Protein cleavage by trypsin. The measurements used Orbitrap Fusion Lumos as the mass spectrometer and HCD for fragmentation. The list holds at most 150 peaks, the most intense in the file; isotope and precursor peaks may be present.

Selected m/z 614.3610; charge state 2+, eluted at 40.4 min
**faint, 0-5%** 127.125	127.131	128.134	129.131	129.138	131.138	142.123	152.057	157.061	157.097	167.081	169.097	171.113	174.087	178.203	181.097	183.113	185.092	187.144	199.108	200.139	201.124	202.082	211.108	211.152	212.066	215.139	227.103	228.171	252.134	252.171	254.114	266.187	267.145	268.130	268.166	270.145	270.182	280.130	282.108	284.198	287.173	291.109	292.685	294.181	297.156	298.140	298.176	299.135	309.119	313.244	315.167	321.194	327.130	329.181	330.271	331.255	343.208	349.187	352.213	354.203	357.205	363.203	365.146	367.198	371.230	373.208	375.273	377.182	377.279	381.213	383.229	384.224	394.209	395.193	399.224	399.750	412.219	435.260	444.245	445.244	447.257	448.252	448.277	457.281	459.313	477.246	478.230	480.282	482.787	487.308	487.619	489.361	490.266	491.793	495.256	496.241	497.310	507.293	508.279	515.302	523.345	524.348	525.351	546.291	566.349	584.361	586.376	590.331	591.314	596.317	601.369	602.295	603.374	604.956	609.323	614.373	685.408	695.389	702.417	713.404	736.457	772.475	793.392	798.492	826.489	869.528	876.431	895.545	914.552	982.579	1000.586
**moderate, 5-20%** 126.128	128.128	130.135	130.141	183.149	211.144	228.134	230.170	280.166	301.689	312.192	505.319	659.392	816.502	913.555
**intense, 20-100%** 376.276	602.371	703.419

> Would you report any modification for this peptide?
Yes, a TMT 6/10/11-plex tag on K9.

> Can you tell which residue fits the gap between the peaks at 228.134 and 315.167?
Between the peaks lies a gap of 87.033, matching serine (S), for which the residue mass is 87.032.

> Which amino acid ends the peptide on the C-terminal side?
Lysine (K).

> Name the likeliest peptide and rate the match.
1. LNSPLTPEK[+229.1629], very high, 99%

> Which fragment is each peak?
{"126.128": "tag reporter", "127.125": "tag reporter", "127.131": "tag reporter", "128.128": "tag reporter", "128.134": "tag reporter", "129.131": "tag reporter", "129.138": "tag reporter", "130.135": "tag reporter", "130.141": "tag reporter", "131.138": "tag reporter", "157.097": "internal-SP-CO", "167.081": "internal-SP-H2O", "171.113": "internal-TP-CO", "174.087": "internal-NS-CO", "181.097": "internal-TP-H2O", "183.149": "internal-PL-CO", "185.092": "internal-SP", "187.144": "internal-LT-CO", "199.108": "internal-TP", "200.139": "a2", "202.082": "internal-NS", "211.108": "b2-NH3", "211.144": "internal-PL", "215.139": "internal-LT", "227.103": "internal-PE", "228.134": "b2", "230.170": "cleaved tag", "280.166": "internal-SPL-H2O", "287.173": "a3", "294.181": "internal-PLT-H2O", "297.156": "b3-H2O", "298.140": "b3-NH3", "298.176": "internal-SPL", "299.135": "internal-NSP", "312.192": "internal-PLT", "315.167": "b3", "343.208": "y4-H2O(2+)", "352.213": "y4(2+)", "376.276": "y1", "377.279": "y1 M+1", "384.224": "a4", "394.209": "b4-H2O", "395.193": "b4-NH3", "399.224": "internal-SPLT", "399.750": "y5-H2O(2+)", "412.219": "b4", "448.277": "y6-H2O(2+)", "457.281": "y6(2+)", "487.308": "y2-H2O", "491.793": "y7-H2O(2+)", "505.319": "y2", "507.293": "b5-H2O", "508.279": "b5-NH3", "584.361": "y3-H2O", "602.371": "y3", "603.374": "y3 M+1", "609.323": "b6-NH3", "685.408": "y4-H2O", "703.419": "y4", "798.492": "y5-H2O", "816.502": "y5", "895.545": "y6-H2O", "913.555": "y6", "914.552": "y6 M+1", "982.579": "y7-H2O", "1000.586": "y7"}

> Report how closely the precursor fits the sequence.
From the calculated m/z, 614.3609, an error of +0.1 ppm follows.

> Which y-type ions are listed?
y1, y2, y3, y4, y5, y6 and y7.

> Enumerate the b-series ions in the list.
b2, b3 and b4.